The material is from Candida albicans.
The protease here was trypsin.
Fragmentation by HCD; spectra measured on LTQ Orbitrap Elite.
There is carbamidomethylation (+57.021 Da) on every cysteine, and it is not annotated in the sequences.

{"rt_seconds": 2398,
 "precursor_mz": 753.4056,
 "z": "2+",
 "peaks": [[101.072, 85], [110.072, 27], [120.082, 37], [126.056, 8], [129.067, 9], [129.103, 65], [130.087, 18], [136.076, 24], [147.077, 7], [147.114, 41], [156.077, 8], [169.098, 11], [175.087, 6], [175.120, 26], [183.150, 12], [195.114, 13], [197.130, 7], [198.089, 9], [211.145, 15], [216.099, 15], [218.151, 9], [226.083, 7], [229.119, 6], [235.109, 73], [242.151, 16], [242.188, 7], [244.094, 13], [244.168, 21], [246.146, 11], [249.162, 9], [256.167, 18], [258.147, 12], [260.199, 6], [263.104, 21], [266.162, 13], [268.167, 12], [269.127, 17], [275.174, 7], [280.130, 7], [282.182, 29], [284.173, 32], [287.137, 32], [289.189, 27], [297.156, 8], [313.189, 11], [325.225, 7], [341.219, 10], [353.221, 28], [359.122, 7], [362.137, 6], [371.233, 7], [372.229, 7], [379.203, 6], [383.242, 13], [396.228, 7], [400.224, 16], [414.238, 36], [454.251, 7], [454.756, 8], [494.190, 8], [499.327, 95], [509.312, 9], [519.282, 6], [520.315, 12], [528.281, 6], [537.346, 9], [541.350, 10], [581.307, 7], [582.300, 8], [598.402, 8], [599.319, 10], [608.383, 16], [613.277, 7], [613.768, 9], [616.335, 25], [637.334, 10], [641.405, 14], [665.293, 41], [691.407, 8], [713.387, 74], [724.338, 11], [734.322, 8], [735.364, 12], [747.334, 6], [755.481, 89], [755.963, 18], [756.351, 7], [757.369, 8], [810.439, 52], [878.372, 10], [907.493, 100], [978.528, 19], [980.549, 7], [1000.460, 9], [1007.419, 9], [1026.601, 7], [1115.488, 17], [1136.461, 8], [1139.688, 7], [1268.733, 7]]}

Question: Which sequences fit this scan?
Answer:
#1 ASQLQAPPPPPSSTK, 0.99

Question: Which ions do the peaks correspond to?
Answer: 907.493 is y9; 101.072 is imm Q; 713.387 is y7; 129.103 is y1-H2O; 810.439 is y8; 147.114 is y1; 287.137 is b3; 616.335 is y6; 978.528 is y10; 130.087 is y1-NH3; 269.127 is b3-H2O; 400.224 is b4; 313.189 is internal LQA; 599.319 is b6; 297.156 is internal QAP; 372.229 is a4; 454.251 is y9++; 581.307 is b6-H2O; 528.281 is b5; 379.203 is internal PPPS; 519.282 is y5

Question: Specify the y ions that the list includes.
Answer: y1, y5, y6, y7, y8, y9 and y10.